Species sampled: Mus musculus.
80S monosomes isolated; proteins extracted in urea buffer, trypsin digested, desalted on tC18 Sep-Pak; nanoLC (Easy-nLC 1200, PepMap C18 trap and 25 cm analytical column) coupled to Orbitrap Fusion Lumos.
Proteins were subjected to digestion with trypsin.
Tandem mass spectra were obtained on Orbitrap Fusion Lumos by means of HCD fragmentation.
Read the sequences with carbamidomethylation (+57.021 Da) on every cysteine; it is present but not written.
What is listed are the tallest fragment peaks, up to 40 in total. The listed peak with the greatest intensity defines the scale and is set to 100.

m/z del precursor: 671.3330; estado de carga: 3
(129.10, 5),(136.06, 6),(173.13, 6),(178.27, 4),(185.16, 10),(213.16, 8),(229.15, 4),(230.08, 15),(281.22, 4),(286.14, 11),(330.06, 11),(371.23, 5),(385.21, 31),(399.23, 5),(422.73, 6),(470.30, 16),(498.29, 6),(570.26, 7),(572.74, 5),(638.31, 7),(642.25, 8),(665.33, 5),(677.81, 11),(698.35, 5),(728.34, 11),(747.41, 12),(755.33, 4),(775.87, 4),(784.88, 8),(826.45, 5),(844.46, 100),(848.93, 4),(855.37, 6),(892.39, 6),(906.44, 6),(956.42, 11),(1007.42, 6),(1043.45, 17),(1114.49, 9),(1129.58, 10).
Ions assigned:
y4+: 642.25
y5+ +I: 755.33
y6+ +H: 892.39
y7+ +D: 1007.42
y8++ +H: 572.74
y10++ +PI: 677.81
y11++ +T: 728.34
y12++ +L: 784.88
y13++ +K: 848.93
y14++ +D: 906.44
y12-H2O++: 775.87
a2+: 173.13
parent-H2O+++: 665.33
Putative IDs:
1. VTDKLTPIHDHIFCCR - very strong
Mods: only the fixed ones; Molecular formula: C87H138N26O25S2; Precursor mass error: +0.2 ppm; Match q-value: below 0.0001; Species: Mus musculus; Observed mass: 2010.977 Da; Stretches of unproven order: V1-T2, P7-I8, F13-R16
Looks chimeric with: VLDGIPPPYDKK, charge 2, m/z 671.37; its peaks: b2+ 213.16, b4+ 385.21, b5+ 498.29, y6+ 747.41, y7+ 844.46